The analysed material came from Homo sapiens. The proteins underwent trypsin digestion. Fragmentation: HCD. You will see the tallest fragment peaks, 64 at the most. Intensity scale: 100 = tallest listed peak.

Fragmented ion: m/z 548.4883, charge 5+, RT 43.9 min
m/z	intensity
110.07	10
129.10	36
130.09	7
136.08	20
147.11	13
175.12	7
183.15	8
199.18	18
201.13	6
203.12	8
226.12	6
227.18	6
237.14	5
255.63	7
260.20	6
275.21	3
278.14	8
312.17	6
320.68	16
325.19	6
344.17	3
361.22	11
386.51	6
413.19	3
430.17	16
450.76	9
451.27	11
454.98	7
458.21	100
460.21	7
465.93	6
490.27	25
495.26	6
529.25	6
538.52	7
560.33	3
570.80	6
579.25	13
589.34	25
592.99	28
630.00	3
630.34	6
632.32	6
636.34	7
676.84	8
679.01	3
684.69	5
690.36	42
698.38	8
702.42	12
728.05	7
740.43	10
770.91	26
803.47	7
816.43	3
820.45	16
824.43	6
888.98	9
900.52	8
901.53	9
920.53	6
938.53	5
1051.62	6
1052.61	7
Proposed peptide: MTINPIYEHVGYTTLNREPAYKK
Posterior probability: 90%
Alternative assignments: none close
Elemental formula: C124H192N32O36S | Share of listed intensity explained: 35% | Cleavages seen: 7 of 22 | Measured neutral mass: 2737.405 Da | Residues the ladder does not order: M1-P5, Y7-E8, G11-Y21
Peak annotations: 690.36 [y17³⁺], 129.10 [y1-H2O], 592.99 [y15³⁺], 770.91 [y13²⁺], 589.34 [y5-NH3], 136.08 [imm(Y)], 820.45 [y14²⁺], 147.11 [y1], 110.07 [imm(H)], 888.98 [y15²⁺], 130.09 [y1-NH3], 728.05 [y18³⁺], 325.19 [INP internal], 529.25 [YEHV internal], 275.21 [y2]